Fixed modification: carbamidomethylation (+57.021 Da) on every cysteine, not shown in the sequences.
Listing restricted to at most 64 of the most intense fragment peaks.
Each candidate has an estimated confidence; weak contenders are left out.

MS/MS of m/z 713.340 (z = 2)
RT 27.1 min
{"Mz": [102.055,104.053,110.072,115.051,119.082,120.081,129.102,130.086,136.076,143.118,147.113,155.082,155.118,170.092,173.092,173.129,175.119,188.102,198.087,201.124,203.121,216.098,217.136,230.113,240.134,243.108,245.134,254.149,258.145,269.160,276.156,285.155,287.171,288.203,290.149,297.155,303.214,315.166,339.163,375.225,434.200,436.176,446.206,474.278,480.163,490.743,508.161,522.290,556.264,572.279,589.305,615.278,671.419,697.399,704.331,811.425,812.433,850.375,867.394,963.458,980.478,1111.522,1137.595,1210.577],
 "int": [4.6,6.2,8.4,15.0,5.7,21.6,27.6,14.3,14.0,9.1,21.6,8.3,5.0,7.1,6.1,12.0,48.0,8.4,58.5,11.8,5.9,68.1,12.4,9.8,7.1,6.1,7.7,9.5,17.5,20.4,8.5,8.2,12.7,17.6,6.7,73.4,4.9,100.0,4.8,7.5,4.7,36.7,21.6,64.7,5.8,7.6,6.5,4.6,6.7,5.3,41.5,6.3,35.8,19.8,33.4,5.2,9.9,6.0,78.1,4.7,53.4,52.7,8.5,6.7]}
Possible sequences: {"[+43.0058]-ATVMLYDDGNKR": "99%"}
PTMs: carbamylation on the N-terminus
Formula: C59H96N18O21S
Theoretical neutral mass: 1424.6718 Da
Intensity explained: 67%
Protein: Vasodilator-stimulated phosphoprotein (VASP, P50552)
Location: 11-22
Organism: Homo sapiens
Stretches of unproven order: G9-N10
Marked peaks: 104.053 immonium M, 115.051 b1, 136.076 immonium Y, 173.129 internal TV-28, 175.119 y1, 188.102 a2, 198.087 b2-18, 201.124 internal TV, 216.098 b2, 217.136 internal ML-28, 245.134 internal ML, 287.171 a3, 297.155 b3-18, 303.214 y2, 315.166 b3, 434.200 y7^2, 446.206 b4, 474.278 y4, 490.743 y8^2, 556.264 y9^2, 572.279 y5-17, 589.305 y5, 704.331 y6, 850.375 y7-17, 867.394 y7, 963.458 y8-17, 980.478 y8, 1111.522 y9, 1210.577 y10

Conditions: This one is from Homo sapiens. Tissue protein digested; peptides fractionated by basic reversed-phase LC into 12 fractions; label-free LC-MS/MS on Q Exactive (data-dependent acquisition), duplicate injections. Sample conditions: material: lung tissue; clinical group: lung squamous cell carcinoma tumor; method: label-free LC-MS/MS, Q Exactive, basic reversed-phase fractionation; fraction: bRPLC fraction 08. enzyme=trypsin. Fragmentation was done with HCD.